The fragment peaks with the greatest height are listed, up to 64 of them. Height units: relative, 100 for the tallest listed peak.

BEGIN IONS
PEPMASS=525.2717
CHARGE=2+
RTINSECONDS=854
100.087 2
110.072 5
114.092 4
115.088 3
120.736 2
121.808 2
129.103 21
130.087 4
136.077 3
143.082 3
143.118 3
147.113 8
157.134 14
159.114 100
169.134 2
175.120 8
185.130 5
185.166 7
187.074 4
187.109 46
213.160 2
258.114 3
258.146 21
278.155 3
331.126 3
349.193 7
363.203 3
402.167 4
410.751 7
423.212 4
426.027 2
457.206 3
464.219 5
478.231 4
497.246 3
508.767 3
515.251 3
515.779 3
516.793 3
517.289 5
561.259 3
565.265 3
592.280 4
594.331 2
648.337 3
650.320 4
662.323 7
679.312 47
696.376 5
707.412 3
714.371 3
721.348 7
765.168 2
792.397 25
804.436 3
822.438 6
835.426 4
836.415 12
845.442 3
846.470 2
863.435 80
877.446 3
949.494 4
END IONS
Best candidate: SVALSQDAMK (confidence 99%)
PTMs: none | Elemental formula: C43H76N12O16S | Matched intensity: 71% | Cleavages seen: 8 of 9 | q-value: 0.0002
Matched peaks: 129.10 = y1-H2O, 130.09 = y1-NH3, 147.11 = y1, 157.13 = int AL-CO, 159.11 = a2, 185.13 = int AL, 187.07 = int DA, 187.11 = b2, 258.15 = b3, 278.16 = y2, 331.13 = int SQD, 349.19 = y3, 402.17 = int SQDA, 423.21 = y8-H2O²⁺, 464.22 = y4, 592.28 = y5, 679.31 = y6, 792.40 = y7, 863.44 = y8

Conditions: Sample conditions: material: cells; genotype: wild type; treatment: electron donor: ethanol; dose: 20 mM; medium: sulfate basal medium with cobalt and vitamin B12; time: mid-exponential phase. Digest: trypsin. Instrument used: Orbitrap Exploris 480. Fragmentation used: HCD.